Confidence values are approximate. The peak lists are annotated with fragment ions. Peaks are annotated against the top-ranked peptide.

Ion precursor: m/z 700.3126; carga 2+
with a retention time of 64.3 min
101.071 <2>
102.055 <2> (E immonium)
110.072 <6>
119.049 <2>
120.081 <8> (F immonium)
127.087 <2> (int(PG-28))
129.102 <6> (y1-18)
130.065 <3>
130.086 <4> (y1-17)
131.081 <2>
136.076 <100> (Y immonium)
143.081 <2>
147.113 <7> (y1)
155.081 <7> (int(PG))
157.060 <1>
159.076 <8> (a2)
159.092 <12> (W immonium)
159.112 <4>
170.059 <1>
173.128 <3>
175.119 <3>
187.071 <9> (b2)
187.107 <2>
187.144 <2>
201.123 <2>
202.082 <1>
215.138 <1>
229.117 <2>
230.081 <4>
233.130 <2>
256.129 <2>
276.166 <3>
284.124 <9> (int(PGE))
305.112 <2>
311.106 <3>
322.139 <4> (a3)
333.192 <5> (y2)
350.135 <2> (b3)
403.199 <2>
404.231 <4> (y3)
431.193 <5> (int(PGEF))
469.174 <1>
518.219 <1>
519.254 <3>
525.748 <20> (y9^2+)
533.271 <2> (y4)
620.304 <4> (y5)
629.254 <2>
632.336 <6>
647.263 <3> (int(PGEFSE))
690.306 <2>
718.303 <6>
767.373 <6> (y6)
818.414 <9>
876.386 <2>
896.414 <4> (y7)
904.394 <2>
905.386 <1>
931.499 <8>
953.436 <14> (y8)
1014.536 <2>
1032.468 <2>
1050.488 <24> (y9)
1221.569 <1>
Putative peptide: DAYPGEFSEAWK - 0.99
Modified residues: none | Elemental formula: C65H86N14O21 | Calculated monoisotopic mass: 1398.6092 Da | Precursor error: +1.0 ppm | From protein: FACT complex subunit spt16 (dre4, Q8IRG6) | Observed mass: 1398.611 Da | Order not shown by the fragments: D1-A2

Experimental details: organism=Drosophila melanogaster. Proteins were proteolysed with trypsin. Fragmentation: HCD; instrument: Q Exactive.